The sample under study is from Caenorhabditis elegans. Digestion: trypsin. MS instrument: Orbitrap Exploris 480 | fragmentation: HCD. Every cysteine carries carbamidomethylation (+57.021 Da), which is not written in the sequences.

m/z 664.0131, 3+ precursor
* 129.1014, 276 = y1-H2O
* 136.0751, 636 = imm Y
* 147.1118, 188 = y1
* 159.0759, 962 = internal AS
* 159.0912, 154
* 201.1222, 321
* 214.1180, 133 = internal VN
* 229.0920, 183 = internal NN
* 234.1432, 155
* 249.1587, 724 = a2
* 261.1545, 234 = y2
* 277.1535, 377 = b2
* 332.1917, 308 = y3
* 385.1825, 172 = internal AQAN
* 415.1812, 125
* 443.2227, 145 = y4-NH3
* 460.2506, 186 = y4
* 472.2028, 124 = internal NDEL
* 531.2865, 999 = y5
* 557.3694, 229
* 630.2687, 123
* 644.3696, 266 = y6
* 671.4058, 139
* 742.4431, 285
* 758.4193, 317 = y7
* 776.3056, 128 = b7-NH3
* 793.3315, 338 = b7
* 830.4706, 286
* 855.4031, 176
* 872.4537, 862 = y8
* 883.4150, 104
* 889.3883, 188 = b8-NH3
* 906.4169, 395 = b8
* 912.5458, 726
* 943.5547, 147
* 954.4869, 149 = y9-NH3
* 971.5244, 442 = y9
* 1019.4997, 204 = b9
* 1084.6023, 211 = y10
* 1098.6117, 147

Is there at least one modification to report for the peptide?
Negative.

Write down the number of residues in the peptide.
A total of 18 residues.

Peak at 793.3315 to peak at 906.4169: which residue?
With a residue mass of 113.0841, leucine or isoleucine (L/I) matches the gap of 113.0854.

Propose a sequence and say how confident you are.
YLASNDELLVNNIAQANK
Confidence: near certain, 99%